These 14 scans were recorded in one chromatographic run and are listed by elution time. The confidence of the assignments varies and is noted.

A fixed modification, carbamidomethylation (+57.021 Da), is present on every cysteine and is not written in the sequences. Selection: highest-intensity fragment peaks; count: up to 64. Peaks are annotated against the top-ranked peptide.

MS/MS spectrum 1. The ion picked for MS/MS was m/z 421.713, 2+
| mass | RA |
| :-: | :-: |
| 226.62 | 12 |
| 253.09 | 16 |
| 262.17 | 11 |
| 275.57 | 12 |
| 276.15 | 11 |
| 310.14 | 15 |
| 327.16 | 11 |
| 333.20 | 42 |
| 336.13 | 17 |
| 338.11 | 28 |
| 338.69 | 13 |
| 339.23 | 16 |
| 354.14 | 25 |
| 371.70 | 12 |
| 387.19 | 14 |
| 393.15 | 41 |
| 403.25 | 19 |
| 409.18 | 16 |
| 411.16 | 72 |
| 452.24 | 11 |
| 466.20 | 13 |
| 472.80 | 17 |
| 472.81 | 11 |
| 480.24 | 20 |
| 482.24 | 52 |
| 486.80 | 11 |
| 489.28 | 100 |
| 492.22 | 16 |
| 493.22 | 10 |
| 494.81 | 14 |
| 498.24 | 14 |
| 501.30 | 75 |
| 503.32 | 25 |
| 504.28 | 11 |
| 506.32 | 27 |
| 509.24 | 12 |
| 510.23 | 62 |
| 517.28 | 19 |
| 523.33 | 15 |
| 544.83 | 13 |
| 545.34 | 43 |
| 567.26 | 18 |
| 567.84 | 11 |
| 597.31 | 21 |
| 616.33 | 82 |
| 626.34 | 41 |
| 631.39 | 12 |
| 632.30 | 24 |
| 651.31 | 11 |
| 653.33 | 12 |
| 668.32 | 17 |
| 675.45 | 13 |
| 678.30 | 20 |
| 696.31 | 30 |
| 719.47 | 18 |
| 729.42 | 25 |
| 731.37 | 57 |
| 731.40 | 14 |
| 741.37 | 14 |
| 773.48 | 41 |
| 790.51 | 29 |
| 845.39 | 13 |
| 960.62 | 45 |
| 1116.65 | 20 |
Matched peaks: 489.28 y4, 411.16 b4, 510.23 b5, 333.20 y2, 393.15 b4-H2O, 626.34 y5, 696.31 b6, 354.14 b3, 678.30 b6-H2O, 480.24 internal-HGVW, 336.13 b3-H2O, 492.22 b5-H2O, 409.18 internal-DHGV, 741.37 y6
Interpretation: TDHGVWK
Match probability: 95%
Mods: none
Monoisotopic mass: 841.4083 Da
Matched intensity: 33%

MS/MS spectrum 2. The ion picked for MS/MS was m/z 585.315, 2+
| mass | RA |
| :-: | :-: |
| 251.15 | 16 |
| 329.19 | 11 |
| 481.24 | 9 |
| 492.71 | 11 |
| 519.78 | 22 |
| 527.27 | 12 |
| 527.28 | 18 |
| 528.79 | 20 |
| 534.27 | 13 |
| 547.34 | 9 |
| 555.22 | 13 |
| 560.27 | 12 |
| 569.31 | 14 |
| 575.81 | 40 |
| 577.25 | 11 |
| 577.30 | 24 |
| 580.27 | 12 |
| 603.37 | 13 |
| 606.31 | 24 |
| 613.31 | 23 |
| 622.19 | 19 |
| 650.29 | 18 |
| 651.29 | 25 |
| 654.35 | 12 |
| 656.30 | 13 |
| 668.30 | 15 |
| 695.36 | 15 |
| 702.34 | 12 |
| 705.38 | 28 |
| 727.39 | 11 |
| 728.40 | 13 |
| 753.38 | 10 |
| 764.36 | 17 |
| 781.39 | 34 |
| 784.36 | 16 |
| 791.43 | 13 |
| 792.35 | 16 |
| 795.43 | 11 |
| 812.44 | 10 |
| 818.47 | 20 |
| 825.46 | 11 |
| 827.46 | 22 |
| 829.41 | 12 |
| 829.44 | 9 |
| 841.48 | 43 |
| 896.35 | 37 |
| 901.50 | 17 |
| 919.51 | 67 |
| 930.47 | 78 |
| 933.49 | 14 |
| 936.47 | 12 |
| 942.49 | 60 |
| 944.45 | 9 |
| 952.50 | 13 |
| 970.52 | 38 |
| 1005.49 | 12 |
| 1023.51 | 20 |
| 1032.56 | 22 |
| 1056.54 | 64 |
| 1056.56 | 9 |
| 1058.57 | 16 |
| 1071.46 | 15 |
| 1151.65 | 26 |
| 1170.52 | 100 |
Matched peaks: 1056.54 y9, 942.49 y8, 781.39 b7, 827.46 y7, 1023.51 b9, 650.29 b6-H2O, 764.36 b7-NH3, 668.30 b6, 603.37 y5, 1005.49 b9-H2O
Interpretation: LNDSHTLLEK
Match probability: 90%
Mods: none
Monoisotopic mass: 1168.6088 Da
Matched intensity: 20%

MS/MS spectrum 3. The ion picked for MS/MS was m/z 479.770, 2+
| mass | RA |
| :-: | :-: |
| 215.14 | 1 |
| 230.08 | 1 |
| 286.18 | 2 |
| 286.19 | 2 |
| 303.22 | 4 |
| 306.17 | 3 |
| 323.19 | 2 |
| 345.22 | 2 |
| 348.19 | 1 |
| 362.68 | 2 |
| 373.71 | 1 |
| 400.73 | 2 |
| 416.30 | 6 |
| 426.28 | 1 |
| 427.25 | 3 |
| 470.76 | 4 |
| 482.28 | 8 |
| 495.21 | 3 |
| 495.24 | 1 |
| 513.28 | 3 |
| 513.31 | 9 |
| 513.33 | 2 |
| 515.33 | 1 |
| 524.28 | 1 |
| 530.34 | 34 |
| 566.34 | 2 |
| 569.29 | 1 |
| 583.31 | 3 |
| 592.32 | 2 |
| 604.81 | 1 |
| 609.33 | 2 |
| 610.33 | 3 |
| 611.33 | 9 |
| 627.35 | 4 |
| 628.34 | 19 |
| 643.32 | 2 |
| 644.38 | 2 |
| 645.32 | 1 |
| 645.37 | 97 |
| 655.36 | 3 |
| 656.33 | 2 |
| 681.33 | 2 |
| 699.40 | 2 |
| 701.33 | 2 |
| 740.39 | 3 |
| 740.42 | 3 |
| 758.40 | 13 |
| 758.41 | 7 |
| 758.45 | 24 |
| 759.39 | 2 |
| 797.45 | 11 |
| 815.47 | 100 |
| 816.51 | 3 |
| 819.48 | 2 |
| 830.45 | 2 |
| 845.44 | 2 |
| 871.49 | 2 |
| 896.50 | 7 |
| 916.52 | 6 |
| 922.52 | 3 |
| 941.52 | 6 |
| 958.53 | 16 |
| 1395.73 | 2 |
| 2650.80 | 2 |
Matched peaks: 815.47 y7, 645.37 y5, 530.34 y4, 758.45 y6, 628.34 y5-NH3, 958.53 precursor, 513.31 y4-NH3, 416.30 y3, 470.76 precursor-H2O²⁺, 303.22 y2, 286.18 a3, 286.19 y2-NH3, 656.33 b6, 323.19 y5²⁺, 230.08 internal-DN
Interpretation: (+42.01)-TGLDNIKR
Match probability: 98%
Mods: acetylation on the N-terminus
Monoisotopic mass: 957.5243 Da
Matched intensity: 68%

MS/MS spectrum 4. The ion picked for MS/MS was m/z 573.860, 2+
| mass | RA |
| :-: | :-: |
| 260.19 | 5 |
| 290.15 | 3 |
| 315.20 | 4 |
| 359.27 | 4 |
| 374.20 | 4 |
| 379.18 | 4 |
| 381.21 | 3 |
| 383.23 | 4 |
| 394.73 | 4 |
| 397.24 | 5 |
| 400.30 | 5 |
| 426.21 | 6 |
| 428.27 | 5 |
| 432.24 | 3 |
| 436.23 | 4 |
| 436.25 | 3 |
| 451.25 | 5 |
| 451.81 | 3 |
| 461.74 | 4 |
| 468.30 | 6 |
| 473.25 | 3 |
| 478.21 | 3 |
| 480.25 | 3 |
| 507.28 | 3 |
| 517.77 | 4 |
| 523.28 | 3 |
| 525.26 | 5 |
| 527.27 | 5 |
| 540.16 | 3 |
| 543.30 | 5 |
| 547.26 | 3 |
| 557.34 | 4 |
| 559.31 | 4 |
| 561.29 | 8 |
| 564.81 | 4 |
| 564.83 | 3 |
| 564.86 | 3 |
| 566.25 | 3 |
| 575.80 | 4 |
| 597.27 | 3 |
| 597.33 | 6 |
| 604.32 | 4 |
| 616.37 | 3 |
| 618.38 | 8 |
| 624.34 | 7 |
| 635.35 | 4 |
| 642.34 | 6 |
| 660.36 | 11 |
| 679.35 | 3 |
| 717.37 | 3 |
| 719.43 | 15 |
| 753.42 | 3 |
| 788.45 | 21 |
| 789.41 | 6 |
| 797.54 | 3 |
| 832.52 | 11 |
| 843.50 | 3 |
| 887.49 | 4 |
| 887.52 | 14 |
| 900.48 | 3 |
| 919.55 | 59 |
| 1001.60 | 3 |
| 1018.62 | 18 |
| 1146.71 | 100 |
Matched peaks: 1146.71 precursor, 919.55 y9, 788.45 b8, 1018.62 y10, 719.43 y7, 887.52 b9, 832.52 y8, 618.38 y6, 394.73 b8²⁺, 359.27 y3, 315.20 b3, 616.37 b6, 564.86 precursor-H2O²⁺
Interpretation: KVSLTSTAVLK
Match probability: 99%
Mods: none
Monoisotopic mass: 1145.7020 Da
Matched intensity: 55%

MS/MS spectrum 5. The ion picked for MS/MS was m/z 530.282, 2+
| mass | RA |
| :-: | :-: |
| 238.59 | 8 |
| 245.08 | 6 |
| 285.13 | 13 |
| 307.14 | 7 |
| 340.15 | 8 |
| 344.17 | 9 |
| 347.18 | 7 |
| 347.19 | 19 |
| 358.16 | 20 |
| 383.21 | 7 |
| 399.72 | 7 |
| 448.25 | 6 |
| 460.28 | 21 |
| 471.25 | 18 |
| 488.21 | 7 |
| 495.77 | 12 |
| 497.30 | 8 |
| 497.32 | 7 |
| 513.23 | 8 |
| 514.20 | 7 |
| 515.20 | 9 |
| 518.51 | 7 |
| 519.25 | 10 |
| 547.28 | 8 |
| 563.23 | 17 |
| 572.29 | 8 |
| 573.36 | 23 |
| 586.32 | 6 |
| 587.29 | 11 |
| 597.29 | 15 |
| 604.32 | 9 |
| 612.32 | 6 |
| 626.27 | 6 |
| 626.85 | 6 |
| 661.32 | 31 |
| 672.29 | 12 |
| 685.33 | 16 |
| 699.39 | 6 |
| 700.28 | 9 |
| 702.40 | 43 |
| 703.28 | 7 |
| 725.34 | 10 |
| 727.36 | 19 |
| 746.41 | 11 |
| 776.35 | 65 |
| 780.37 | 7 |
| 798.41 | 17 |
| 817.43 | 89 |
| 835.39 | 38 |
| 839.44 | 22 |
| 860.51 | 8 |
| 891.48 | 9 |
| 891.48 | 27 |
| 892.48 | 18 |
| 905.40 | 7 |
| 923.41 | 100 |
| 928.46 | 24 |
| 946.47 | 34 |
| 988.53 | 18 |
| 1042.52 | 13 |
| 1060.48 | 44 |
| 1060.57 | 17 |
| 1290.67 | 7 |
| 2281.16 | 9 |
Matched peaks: 817.43 y7, 702.40 y6, 946.47 y8, 928.46 y8-H2O, 573.36 y5, 460.28 y4, 358.16 b3, 347.19 y3, 471.25 internal-DELL, 340.15 b3-H2O
Interpretation: LEDELLAEK
Match probability: 98%
Mods: none
Monoisotopic mass: 1058.5496 Da
Matched intensity: 28%

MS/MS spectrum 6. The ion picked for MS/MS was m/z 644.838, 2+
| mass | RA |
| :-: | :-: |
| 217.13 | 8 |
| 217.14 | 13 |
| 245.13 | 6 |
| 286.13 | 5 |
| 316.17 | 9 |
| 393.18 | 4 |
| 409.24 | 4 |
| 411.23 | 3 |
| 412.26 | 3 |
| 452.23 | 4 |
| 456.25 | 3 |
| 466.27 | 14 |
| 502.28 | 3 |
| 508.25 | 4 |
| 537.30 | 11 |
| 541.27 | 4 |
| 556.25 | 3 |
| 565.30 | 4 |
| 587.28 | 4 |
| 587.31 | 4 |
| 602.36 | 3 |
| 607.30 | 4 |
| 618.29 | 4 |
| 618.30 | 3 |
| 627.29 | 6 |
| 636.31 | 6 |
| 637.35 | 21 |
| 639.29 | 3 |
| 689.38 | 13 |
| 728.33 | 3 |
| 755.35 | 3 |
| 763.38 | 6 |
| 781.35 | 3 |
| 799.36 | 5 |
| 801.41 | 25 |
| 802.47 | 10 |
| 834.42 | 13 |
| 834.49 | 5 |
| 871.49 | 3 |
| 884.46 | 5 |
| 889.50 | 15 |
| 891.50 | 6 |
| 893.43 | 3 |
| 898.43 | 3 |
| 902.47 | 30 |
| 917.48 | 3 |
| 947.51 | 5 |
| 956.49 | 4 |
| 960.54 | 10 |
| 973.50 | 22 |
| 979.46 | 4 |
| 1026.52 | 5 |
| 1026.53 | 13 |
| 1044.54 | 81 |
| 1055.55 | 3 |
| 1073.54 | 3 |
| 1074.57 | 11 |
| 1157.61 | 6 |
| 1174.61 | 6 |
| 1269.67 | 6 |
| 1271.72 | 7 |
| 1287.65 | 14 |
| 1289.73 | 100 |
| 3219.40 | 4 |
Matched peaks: 1044.54 y10, 902.47 y8, 801.41 y7, 973.50 y9, 466.27 y4, 217.14 a2, 537.30 y5, 316.17 b3, 245.13 b2, 1157.61 y11, 884.46 y8-H2O, 1026.52 y10-H2O, 409.24 y3
Interpretation: MIAATYTAGYVK
Match probability: 99%
Mods: none
Monoisotopic mass: 1287.6533 Da
Matched intensity: 37%

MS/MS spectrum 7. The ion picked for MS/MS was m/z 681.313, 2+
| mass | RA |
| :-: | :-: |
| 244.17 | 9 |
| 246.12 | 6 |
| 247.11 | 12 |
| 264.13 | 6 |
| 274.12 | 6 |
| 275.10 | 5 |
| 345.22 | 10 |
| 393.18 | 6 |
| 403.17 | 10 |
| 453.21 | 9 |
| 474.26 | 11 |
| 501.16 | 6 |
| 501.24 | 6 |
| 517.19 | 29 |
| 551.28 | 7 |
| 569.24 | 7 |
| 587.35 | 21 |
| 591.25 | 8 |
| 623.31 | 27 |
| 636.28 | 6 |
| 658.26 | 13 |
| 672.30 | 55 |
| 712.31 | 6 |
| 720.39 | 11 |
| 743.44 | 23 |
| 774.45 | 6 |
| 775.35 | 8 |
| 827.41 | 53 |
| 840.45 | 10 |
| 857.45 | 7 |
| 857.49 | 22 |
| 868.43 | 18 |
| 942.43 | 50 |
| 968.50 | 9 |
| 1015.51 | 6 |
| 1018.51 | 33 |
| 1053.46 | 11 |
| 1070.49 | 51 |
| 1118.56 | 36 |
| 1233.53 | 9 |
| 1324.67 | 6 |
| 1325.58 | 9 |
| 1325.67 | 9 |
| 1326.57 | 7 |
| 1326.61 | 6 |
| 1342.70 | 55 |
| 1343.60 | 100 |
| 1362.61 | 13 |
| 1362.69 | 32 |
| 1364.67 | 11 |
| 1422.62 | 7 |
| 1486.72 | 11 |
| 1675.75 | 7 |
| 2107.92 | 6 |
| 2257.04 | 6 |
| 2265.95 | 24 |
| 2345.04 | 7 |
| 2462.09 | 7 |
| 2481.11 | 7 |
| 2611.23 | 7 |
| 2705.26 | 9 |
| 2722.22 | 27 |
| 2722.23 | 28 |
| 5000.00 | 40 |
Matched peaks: 672.30 precursor-H2O²⁺, 827.41 y7, 1070.49 y9, 942.43 y8, 623.31 y5, 1053.46 y9-NH3, 403.17 b3-NH3, 453.21 y3, 274.12 b2-H2O, 264.13 a2, 275.10 b2-NH3
Interpretation: QYQDFGGLYDR
Match probability: 95%
Mods: none
Monoisotopic mass: 1360.6048 Da
Matched intensity: 26%

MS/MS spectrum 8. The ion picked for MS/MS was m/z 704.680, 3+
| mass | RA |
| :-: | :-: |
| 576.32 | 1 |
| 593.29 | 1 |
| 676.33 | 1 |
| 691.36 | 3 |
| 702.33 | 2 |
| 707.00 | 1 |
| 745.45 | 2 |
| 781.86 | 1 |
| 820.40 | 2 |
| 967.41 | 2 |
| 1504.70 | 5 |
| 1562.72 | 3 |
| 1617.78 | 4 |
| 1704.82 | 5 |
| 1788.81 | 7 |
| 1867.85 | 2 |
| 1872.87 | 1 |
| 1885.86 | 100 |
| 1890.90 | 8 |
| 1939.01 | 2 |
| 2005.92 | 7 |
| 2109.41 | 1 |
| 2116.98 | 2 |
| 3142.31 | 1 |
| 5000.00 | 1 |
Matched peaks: 1885.86 y16, 1788.81 y15, 691.36 y5, 1562.72 y13, 820.40 y6, 1867.85 y16-H2O, 781.86 y13²⁺, 576.32 y4
Interpretation: IIPPEPDNTTDVEDCIKR
Match probability: 90%
Mods: only the fixed ones
Monoisotopic mass: 2111.0205 Da
Matched intensity: 72%

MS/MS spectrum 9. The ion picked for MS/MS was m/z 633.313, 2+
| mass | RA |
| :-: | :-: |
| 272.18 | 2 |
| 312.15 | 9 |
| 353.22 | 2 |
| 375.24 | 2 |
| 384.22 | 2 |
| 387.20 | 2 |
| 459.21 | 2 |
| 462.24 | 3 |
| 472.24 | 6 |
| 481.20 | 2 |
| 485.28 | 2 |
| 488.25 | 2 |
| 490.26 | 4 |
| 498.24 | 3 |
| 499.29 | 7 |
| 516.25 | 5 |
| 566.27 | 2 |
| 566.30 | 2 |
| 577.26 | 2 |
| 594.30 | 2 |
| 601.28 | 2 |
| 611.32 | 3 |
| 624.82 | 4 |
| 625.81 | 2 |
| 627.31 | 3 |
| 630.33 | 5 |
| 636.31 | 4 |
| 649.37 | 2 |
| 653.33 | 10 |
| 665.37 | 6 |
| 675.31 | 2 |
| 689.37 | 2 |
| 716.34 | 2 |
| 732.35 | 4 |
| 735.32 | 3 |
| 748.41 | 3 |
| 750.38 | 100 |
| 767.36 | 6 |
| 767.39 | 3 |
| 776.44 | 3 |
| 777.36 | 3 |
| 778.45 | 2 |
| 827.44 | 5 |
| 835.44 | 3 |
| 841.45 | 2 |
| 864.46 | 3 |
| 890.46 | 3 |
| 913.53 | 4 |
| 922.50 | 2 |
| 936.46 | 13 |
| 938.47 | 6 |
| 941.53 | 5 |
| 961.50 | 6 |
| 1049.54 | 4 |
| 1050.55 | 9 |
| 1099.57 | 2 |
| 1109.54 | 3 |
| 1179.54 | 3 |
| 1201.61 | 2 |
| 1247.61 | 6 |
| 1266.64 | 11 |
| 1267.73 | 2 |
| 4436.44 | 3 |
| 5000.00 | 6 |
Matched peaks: 750.38 y6, 936.46 y7, 653.33 y5, 312.15 b3-H2O, 516.25 b4, 490.26 y4, 1049.54 y8, 498.24 b4-H2O, 375.24 y3, 488.25 a4
Interpretation: ESLWPYDISR
Match probability: 99%
Mods: none
Monoisotopic mass: 1264.6088 Da
Matched intensity: 45%

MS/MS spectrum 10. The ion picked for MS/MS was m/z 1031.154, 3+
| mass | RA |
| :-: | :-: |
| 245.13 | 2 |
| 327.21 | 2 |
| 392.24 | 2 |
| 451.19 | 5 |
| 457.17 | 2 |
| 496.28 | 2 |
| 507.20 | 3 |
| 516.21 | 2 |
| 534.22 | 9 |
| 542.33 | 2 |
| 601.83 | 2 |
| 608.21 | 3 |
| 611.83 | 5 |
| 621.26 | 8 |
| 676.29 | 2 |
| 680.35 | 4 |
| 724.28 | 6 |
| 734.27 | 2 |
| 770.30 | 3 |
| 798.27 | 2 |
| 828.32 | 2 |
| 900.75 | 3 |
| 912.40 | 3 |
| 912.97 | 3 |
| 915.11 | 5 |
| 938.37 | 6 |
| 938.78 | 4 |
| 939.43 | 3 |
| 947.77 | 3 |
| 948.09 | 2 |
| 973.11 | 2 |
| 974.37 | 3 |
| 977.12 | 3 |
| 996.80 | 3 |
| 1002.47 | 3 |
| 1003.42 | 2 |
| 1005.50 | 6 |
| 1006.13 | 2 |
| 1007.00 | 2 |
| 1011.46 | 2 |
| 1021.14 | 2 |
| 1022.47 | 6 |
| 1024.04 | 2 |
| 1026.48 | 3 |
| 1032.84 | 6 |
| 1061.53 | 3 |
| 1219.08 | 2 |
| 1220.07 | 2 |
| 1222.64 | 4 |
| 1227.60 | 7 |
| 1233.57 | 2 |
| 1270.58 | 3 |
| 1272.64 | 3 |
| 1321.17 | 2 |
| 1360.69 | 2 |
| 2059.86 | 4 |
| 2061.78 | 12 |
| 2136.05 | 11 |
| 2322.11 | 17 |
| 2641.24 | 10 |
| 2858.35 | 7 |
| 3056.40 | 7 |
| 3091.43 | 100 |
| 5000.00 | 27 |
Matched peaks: 3091.43 precursor, 2322.11 y20, 2136.05 y19, 2641.24 y23, 534.22 b5-H2O, 621.26 b6-H2O, 938.37 b8-H2O, 611.83 y11²⁺, 451.19 b4, 1222.64 y11, 680.35 y12²⁺, 770.30 b7, 1270.58 y22²⁺
Interpretation: SFDTTSMWQGQNYSVHPDSHVQLEGIK
Match probability: 60%
Other possibilities: something unlisted (confidence 40%)

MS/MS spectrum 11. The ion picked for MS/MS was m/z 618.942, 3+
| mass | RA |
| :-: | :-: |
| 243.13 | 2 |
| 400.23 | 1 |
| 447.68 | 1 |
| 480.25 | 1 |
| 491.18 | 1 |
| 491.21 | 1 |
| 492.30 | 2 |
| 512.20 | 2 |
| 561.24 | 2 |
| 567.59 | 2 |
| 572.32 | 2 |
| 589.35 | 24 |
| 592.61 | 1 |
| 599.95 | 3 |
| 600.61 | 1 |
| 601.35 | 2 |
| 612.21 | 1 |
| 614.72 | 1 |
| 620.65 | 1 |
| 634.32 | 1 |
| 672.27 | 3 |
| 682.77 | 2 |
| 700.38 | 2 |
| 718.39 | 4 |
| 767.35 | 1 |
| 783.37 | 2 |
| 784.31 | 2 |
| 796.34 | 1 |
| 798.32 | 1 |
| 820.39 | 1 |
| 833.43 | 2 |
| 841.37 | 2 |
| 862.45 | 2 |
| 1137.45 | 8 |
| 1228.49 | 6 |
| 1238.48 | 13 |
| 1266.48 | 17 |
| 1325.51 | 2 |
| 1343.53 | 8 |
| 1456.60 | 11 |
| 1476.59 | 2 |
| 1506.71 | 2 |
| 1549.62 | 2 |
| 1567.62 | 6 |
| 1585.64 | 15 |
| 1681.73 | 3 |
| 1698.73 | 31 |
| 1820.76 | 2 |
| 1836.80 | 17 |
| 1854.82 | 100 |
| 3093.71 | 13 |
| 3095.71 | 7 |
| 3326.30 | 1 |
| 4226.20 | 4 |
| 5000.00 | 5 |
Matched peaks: 1854.82 precursor, 1698.73 y14, 589.35 y5, 1266.48 b11, 1585.64 y13, 1238.48 a11, 1456.60 y12, 1567.62 y13-H2O, 492.30 y4, 572.32 y5-NH3, 784.31 y13-H2O²⁺, 841.37 y14-NH3²⁺, 1476.59 b13
Interpretation: GVIEM(+15.99)DCDDNTPIFGR
Match probability: 65%
Other possibilities: something unlisted (confidence 35%)

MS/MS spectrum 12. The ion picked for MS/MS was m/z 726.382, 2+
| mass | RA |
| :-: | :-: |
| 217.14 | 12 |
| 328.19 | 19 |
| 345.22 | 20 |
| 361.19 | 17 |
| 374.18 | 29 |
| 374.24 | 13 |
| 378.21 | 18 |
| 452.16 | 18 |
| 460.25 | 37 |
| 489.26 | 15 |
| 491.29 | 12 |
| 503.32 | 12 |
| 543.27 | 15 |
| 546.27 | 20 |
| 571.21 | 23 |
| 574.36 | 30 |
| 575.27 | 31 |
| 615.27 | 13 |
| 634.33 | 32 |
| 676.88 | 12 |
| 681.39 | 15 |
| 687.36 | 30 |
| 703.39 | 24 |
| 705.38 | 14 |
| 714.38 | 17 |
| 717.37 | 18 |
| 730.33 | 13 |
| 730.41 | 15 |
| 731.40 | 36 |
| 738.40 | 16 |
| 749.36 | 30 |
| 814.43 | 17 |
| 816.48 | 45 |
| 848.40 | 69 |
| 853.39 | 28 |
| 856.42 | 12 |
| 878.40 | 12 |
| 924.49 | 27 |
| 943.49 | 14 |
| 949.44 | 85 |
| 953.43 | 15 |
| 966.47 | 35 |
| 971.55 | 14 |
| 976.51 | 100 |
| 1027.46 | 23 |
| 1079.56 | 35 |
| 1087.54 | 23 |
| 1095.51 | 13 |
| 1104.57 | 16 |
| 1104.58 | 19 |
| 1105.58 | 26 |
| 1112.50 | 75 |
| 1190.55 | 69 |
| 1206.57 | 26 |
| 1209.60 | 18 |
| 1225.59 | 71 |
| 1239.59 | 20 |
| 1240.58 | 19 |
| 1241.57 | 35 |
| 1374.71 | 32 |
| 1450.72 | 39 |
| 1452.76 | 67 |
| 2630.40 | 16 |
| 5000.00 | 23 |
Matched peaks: 976.51 y8, 816.48 y7, 634.33 y10²⁺, 574.36 y5, 749.36 b6, 703.39 y6, 1087.54 y9-NH3, 717.37 precursor-H2O²⁺, 1104.57 y9, 374.24 y3, 878.40 b7
Interpretation: ALYQCLESLVQK
Match probability: 98%
Mods: only the fixed ones
Monoisotopic mass: 1450.7490 Da
Matched intensity: 19%

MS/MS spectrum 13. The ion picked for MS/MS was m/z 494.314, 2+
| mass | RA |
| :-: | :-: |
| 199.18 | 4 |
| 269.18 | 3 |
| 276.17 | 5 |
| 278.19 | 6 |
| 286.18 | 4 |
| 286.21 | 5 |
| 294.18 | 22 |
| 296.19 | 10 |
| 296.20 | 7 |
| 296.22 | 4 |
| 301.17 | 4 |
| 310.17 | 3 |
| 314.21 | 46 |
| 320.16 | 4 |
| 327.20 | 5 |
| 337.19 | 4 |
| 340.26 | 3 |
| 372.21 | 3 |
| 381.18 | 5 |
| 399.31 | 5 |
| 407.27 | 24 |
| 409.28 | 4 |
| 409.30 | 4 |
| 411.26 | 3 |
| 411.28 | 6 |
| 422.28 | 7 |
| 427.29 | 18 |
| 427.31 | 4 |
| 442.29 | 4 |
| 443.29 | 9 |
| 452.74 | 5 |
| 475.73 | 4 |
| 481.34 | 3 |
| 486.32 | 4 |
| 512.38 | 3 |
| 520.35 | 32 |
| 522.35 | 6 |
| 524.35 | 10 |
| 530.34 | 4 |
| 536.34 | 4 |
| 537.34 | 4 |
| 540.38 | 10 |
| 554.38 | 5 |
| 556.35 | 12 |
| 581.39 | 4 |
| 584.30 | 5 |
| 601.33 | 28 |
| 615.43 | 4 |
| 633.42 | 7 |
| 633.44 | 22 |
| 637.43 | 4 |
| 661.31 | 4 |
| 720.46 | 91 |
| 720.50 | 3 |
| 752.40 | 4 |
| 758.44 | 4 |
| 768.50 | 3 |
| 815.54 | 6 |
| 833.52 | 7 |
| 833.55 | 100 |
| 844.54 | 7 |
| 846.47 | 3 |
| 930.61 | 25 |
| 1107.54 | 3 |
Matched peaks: 833.55 y7, 720.46 y6, 314.21 internal-LSI, 520.35 y4, 930.61 y8, 407.27 y3, 633.44 y5, 294.18 y2, 427.29 internal-LSIL, 524.35 internal-PLSIL, 296.20 internal-LSI-H2O, 815.54 y7-H2O, 276.17 y2-H2O, 637.43 internal-PLSILL, 337.19 b4-H2O, 340.26 internal-ILL
Interpretation: GPLSILLFK
Match probability: 99%
Mods: none
Monoisotopic mass: 986.6165 Da
Matched intensity: 62%

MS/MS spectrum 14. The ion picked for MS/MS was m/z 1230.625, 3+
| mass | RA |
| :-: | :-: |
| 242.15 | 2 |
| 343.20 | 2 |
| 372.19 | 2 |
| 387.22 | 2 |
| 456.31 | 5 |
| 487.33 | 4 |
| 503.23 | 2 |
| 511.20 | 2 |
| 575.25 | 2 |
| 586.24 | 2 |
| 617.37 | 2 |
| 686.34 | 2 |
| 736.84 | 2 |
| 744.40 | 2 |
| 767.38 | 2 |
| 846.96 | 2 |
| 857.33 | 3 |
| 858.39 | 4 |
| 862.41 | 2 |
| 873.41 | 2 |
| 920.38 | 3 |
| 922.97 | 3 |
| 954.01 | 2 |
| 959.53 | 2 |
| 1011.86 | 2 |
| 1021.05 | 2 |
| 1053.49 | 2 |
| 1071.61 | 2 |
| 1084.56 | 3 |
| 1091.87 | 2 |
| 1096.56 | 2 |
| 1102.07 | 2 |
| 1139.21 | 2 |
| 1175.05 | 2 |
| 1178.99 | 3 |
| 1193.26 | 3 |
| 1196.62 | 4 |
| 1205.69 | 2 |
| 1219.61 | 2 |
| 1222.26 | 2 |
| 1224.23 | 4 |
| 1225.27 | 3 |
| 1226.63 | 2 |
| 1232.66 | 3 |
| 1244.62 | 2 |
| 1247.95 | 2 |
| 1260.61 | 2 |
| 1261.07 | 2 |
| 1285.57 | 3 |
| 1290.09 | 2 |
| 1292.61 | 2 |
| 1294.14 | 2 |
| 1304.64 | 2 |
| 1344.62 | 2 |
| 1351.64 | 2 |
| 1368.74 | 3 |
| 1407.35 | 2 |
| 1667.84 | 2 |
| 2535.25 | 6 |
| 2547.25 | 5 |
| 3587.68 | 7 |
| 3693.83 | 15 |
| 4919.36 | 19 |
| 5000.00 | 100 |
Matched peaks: 2535.25 y22, 858.39 b8, 487.33 y4, 1084.56 b10, 1071.61 y9
Interpretation: DAAIAETWLIAQESYLANEELGETLDQVENLIK
Match probability: 60%
Other possibilities: something unlisted (confidence 40%)

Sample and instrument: The biological material was derived from Adineta vaga. Conditions of this sample: material: whole animal soluble protein extract. Peptides were produced with trypsin as the protease. The mass spectrometer was timsTOF Pro.